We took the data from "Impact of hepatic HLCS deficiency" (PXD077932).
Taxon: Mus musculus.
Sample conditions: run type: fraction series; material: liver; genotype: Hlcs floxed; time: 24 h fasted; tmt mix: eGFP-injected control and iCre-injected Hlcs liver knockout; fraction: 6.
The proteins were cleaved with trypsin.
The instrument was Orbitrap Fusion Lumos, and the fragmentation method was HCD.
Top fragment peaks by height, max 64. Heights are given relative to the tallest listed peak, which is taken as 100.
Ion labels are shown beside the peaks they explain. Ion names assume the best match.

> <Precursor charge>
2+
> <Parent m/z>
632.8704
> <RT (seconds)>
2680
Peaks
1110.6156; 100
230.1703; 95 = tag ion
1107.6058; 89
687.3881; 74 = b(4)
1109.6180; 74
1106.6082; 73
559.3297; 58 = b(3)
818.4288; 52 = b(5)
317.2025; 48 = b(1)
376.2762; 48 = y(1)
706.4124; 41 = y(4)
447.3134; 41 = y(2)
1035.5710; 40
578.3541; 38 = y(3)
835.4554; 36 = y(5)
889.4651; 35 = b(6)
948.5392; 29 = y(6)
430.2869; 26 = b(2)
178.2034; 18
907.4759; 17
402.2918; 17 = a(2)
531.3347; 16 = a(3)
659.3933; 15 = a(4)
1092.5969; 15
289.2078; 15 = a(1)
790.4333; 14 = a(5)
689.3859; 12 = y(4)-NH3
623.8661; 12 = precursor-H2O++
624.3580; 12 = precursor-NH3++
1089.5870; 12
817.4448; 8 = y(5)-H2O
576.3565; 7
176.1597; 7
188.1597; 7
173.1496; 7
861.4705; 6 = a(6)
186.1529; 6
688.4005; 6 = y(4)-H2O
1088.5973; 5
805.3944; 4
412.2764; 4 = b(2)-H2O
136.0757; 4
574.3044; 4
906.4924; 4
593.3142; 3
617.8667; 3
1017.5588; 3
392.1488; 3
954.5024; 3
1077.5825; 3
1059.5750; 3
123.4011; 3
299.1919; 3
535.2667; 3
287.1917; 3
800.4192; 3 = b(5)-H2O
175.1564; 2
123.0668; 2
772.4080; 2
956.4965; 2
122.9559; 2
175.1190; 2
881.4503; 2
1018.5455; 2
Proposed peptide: (+229.16)-SLEQMAK(+229.16)
Chance of being right: 99%
Not ruled out: none close
Precursor error: -0.0 ppm | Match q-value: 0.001 | Protein match: Trifunctional enzyme subunit beta, mitochondrial (Hadhb, Q99JY0) | Position in protein: 286-292 | Protein's organism: Mus musculus